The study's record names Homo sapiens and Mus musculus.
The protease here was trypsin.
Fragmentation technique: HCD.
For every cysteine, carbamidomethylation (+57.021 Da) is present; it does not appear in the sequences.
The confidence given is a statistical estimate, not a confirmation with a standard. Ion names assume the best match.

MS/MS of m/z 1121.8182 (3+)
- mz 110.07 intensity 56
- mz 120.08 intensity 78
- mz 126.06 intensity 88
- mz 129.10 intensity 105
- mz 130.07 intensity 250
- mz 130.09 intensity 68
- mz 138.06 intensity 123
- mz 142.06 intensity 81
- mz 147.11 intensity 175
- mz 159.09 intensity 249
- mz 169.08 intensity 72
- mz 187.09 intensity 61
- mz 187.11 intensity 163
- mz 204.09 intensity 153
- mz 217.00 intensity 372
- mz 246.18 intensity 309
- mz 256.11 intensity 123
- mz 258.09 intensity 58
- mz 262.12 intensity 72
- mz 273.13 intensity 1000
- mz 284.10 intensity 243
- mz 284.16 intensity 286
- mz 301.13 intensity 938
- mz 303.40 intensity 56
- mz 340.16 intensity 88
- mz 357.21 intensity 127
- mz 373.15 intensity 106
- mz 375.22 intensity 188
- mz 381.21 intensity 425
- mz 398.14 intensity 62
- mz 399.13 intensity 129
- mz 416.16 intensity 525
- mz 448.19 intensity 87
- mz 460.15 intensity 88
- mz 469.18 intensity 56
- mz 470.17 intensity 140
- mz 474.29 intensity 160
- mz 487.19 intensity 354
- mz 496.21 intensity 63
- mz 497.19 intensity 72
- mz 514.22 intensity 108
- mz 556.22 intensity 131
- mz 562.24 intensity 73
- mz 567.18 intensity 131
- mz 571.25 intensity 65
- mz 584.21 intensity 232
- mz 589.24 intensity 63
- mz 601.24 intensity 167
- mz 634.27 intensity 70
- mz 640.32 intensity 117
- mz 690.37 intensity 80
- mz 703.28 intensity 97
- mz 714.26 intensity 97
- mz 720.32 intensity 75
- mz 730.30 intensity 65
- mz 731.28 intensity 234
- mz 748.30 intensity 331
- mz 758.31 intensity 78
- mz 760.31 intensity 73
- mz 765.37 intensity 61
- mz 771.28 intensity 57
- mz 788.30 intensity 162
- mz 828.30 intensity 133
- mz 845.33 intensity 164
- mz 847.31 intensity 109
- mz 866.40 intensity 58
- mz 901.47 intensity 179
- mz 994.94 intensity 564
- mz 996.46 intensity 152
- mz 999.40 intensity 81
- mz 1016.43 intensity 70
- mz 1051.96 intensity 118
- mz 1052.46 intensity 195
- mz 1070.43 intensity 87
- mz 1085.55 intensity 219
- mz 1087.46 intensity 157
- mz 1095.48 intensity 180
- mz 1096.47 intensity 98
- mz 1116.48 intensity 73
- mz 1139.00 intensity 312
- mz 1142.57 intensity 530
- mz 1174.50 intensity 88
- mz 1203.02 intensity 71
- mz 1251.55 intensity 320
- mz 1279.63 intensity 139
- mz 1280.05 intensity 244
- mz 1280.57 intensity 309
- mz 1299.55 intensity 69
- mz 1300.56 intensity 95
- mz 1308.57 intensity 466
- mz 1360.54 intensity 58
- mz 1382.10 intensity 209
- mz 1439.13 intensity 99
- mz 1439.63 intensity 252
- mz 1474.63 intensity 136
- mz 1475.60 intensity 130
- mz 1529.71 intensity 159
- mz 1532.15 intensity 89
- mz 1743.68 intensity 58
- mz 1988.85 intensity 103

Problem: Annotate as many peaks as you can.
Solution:
m/z 147.11: y1 +K
m/z 246.18: y2 +V
m/z 375.22: y3 +E
m/z 474.29: y4 +V
m/z 690.37: y6 +SE
m/z 901.47: y8 +PN
m/z 1085.55: y10 +PS
m/z 1142.57: y11 +G
m/z 1279.63: y12 +H
m/z 640.32: y12²⁺
m/z 1529.71: y14 +SY
m/z 765.37: y14²⁺
m/z 866.40: y16²⁺ +SD
m/z 1988.85: y18 +PC
m/z 994.94: y18²⁺
m/z 1051.96: y19²⁺ +N
m/z 1095.48: y20²⁺ +S
m/z 1139.00: y21²⁺ +S
m/z 1203.02: y23²⁺ +GA
m/z 1251.55: y24²⁺ +P
m/z 1280.05: y25²⁺ +G
m/z 1308.57: y26²⁺ +G
m/z 1382.10: y27²⁺ +F
m/z 1439.13: y28²⁺ +N
m/z 1474.63: y29²⁺ +A
m/z 1532.15: y30²⁺ +D
m/z 301.13: b2 +NW
m/z 416.16: b3 +D
m/z 487.19: b4 +A
m/z 601.24: b5 +N
m/z 748.30: b6 +F
m/z 1016.43: b10
m/z 1087.46: b11 +A
m/z 1174.50: b12 +S
m/z 129.10: y1-H2O
m/z 130.09: y1-NH3
m/z 357.21: y3-H2O
m/z 1299.55: y26-H2O²⁺
m/z 284.10: b2-NH3
m/z 398.14: b3-H2O
m/z 399.13: b3-NH3
m/z 469.18: b4-H2O
m/z 470.17: b4-NH3
m/z 584.21: b5-NH3
m/z 730.30: b6-H2O
m/z 731.28: b6-NH3
m/z 788.30: b7-NH3
m/z 845.33: b8-NH3
m/z 999.40: b10-NH3
m/z 1070.43: b11-NH3
m/z 273.13: a2
m/z 258.09: int. PC
m/z 262.12: int. NF
m/z 373.15: int. WDA
m/z 448.19: int. DANF
m/z 460.15: int. PCSD
m/z 110.07: immonium H
m/z 120.08: immonium F
m/z 159.09: immonium W
m/z 1052.46: y19²⁺ M+1
m/z 1439.63: y28²⁺ M+1

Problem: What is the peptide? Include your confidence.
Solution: NWDANFGGPGASSNPCSDSYHGPSPNSEVEVK
Match confidence: very strong, 99%

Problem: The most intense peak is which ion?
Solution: m/z 273.13 corresponds to a2, i.e. the first 2 residues (NW), charge 1+, minus CO.